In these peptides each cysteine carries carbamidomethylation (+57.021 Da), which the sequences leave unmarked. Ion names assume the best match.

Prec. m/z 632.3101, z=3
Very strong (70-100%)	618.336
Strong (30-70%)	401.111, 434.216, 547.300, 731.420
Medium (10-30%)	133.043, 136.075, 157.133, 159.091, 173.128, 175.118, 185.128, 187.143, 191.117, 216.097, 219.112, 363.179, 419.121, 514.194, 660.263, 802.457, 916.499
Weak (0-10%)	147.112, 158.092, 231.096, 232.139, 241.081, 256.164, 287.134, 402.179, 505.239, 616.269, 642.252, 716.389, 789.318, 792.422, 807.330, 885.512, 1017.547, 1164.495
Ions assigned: 618.34 -> y6+, 547.30 -> y5+, 434.22 -> y4+, 401.11 -> b3-H2O+, 731.42 -> y7+, 363.18 -> y3+, 175.12 -> y1+, 133.04 -> immonium C(cam), 802.46 -> y8+, 916.50 -> y9+, 185.13 -> internal-AL, 157.13 -> internal-AL-CO, 219.11 -> internal-FA, 191.12 -> internal-FA-CO, 514.19 -> b4-H2O+, 660.26 -> b5+, 419.12 -> b3+, 216.10 -> internal-TN, 158.09 -> y1-NH3+, 287.13 -> internal-ATN, 1017.55 -> y10+, 231.10 -> a2+, 807.33 -> b6+, 402.18 -> internal-CLQ, 789.32 -> b6-H2O+, 232.14 -> y2+, 256.16 -> internal-ALA, 241.08 -> b2-H2O+, 1164.50 -> b10+, 642.25 -> b5-H2O+
Candidate: EECLQFATNALALAMGR, 99%
Monoisotopic mass: 1893.9077 Da | Mass error: +0.4 ppm | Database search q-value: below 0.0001 | Protein match: proteasome endopeptidase complex (psmb12, A0A671XE38) | Organism: Sparus aurata

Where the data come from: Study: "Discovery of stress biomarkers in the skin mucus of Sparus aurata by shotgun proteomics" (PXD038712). Origin (species): Sparus aurata. Sample conditions: material: skin mucus; treatment: hypoxia. Proteins were subjected to digestion with trypsin. The experiment used Q Exactive as its mass spectrometer.